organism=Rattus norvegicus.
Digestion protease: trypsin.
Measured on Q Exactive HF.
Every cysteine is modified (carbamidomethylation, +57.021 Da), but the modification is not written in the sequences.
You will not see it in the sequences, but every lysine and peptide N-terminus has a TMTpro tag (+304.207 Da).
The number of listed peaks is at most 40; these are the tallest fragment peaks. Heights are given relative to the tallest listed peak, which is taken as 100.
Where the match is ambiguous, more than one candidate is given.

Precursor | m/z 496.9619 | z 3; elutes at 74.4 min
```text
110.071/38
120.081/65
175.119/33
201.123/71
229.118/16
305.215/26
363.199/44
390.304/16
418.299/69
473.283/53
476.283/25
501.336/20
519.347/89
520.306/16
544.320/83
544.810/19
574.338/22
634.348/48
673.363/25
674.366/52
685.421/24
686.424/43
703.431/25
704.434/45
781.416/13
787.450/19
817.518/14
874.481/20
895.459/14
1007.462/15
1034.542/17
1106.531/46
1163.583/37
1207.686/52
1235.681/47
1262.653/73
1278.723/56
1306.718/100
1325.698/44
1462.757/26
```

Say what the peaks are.
175.119 is y1+, 305.215 is cleaved tag, 390.304 is a1+, 418.299 is b1+, 473.283 is y4+, 501.336 is b2-H2O+, 519.347 is b2+, 544.320 is y5+, 673.363 is y6+, 685.421 is b4-H2O+, 703.431 is b4+

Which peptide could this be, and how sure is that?
LTPSLEAGLQR
How sure: 0.99

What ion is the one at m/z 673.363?
The signal at m/z 673.363 is annotated y6+: the last 6 residues (EAGLQR), charge 1+.

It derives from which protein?
Vacuolar protein sorting-associated protein 11 homolog (Vps11, D3ZTB4), residues 921 to 931.

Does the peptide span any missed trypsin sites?
No, none.

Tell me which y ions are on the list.
y1, y4, y5 and y6.